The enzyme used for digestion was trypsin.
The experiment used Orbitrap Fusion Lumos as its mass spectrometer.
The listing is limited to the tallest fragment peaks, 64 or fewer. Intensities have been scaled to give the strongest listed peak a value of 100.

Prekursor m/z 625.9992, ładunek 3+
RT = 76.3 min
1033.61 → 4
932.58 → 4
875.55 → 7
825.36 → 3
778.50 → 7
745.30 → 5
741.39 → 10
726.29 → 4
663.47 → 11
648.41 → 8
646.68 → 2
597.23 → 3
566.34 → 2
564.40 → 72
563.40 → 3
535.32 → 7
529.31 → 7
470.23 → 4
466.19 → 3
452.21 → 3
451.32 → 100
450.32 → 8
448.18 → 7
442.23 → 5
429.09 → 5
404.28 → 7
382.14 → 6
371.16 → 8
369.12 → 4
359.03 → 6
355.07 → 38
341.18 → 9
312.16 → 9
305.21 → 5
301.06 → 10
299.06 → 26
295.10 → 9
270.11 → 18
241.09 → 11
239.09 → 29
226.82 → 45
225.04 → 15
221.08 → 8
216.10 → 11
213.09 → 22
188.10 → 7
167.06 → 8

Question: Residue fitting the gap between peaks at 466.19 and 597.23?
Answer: The gap is 131.04, which matches methionine (M), residue mass 131.04.

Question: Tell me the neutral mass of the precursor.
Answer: That works out to 1874.976 Da: (m/z − 1.00728) × 3.

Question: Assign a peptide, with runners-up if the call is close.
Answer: NTSYMFVTGPDVIK(+304.21)
Chance of being right: 0.99
Alternatives: none found

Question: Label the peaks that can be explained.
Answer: 451.32 is y1, 564.40 is y2, 213.09 is int(PD), 270.11 is int(GPD), 216.10 is b2, 663.47 is y3, 312.16 is int(PDV), 371.16 is int(TGPD), 188.10 is a2, 448.18 is b4-H2O, 778.50 is y4, 875.55 is y5, 382.14 is int(SYM), 305.21 is cleaved tag, 932.58 is y6, 726.29 is b6-H2O, 1033.61 is y7, 597.23 is b5, 825.36 is b7-H2O, 466.19 is b4

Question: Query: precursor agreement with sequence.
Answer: That is an error of -0.8 ppm, since the calculated m/z is 625.9997.